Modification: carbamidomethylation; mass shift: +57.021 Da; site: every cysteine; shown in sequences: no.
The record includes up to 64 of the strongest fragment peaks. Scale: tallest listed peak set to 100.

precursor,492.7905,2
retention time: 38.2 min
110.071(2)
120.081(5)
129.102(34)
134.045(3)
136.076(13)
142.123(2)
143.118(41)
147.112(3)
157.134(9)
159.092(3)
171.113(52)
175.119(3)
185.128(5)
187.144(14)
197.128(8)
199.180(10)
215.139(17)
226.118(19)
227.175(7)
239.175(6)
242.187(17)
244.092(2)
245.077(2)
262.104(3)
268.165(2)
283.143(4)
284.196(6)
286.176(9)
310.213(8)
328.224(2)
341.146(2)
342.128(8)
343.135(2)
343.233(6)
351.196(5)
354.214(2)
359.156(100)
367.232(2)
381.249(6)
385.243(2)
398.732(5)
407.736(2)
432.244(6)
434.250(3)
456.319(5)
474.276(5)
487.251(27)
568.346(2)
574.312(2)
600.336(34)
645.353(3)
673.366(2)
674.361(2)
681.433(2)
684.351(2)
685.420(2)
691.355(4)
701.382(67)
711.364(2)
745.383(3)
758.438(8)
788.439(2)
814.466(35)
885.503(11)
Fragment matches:
134.045	y_1
262.104	y_2
359.156	y_3
487.251	y_4
600.336	y_5
701.382	y_6
351.196	y_6^2
814.466	y_7
407.736	y_7^2
885.503	y_8
171.113	b_2
284.196	b_3
385.243	b_4
244.092	y_2-H2O
245.077	y_2-NH3
341.146	y_3-H2O
342.128	y_3-NH3
684.351	y_6-NH3
398.732	y_7-H2O^2
434.250	y_8-H2O^2
367.232	b_4-H2O
143.118	a_2
157.134	internal-AI-CO
185.128	internal-AI
187.144	internal-IT-CO
197.128	internal-IT-H2O
215.139	internal-IT
226.118	internal-PQ
242.187	internal-LK
268.165	internal-AIT-H2O
286.176	internal-AIT
310.213	internal-ITL-H2O
328.224	internal-ITL
343.233	internal-TLK
354.214	internal-KPQ
456.319	internal-ITLK
First choice: VAITLKPQD (very high)
Calculated monoisotopic mass: 983.5651 Da
Precursor mass error: +1.3 ppm
Intensity explained: 79%
Bonds covered: 8 of 8
Organism: Homo sapiens
Observed mass: 983.566 Da
Residues the ladder does not order: none

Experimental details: Organism(s): Homo sapiens. Fragmentation | HCD.